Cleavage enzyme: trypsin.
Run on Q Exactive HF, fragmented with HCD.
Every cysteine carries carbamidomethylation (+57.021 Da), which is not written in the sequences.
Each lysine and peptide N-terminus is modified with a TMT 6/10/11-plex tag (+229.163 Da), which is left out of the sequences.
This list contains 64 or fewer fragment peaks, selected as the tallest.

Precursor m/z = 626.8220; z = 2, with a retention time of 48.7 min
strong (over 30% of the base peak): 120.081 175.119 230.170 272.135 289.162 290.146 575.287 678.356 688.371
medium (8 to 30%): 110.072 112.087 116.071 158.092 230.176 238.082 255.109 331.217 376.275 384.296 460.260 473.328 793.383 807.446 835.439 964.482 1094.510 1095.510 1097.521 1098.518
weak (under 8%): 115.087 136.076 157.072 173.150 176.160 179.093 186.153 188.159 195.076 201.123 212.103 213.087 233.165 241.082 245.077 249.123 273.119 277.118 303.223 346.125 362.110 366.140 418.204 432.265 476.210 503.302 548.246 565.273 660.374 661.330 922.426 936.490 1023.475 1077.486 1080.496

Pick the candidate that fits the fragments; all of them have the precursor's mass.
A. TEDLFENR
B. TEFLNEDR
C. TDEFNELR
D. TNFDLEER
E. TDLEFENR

Chosen: A (TEDLFENR). Matched b and y ions: 13 for A, 6 for B, 5 for C, 3 for D and 9 for E.

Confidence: 0.99
Interpreted peaks: y1 175.119, y2 289.162, y3 418.204, y4 565.273, y5 678.356, y6 793.383, y7 922.426, b1 331.217, b2 460.260, b3 575.287, b4 688.371, b5 835.439, b6 964.482, y1-17 158.092, y2-17 272.135, y4-17 548.246, y5-17 661.330, a1 303.223, a2 432.265, a4 660.374, a5 807.446, a6 936.490, int. ED 245.077, int. FE-28 249.123, int. FE 277.118, R-17 immonium 112.087, F immonium 120.081, cleaved tag 230.170